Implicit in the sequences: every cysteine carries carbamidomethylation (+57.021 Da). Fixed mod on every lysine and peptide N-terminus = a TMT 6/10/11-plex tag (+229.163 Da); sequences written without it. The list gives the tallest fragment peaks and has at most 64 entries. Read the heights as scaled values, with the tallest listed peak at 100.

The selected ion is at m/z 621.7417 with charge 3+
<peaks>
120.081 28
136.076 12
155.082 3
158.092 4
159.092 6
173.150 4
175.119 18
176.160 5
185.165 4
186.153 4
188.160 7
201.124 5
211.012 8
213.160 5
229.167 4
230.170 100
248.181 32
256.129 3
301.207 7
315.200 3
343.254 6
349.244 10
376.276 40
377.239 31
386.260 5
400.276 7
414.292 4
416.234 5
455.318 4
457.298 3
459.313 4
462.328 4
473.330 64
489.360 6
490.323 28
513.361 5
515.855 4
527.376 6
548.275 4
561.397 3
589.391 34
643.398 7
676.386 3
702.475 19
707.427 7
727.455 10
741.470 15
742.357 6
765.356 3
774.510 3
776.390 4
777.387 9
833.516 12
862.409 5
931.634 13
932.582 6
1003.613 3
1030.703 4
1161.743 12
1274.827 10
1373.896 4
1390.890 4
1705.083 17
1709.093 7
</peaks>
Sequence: FLVIMVTKPK (confident)
Molecular formula: C81[13C]12H158N15[15N]3O18S; Error: -0.2 ppm; Bond coverage: 8 of 9; Neutral mass: 1862.203 Da
Matched peaks: intact tag at 230.170, y2 at 473.330, y1 at 376.276, b3 at 589.391, b1 at 377.239, b2 at 490.323, F immonium at 120.081, b4 at 702.475, y4 at 931.634, y6 at 1161.743, b5 at 833.516, a1 at 349.244, y7 at 1274.827, b6 at 932.582, internal LV at 213.160, internal VT at 201.124, a2 at 462.328, internal LV-CO at 185.165, internal TK at 459.313, b8 at 1390.890, y8 at 1373.896, y5++ at 515.855, y5 at 1030.703, y2-H2O at 455.318, a3 at 561.397

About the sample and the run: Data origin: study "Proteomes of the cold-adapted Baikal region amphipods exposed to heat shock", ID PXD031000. Recorded for this sample: organism: Eulimnogammarus cyaneus; material: whole body; mixed conditions: heat shock (24.6 °C, 24 h), control 6 °C before and after exposition, pooled reference. Digestion of the proteins employed trypsin. Instrument for these spectra: Q Exactive. Multiply charged fragments may be listed at their singly charged m/z, since the data were charge-deconvoluted.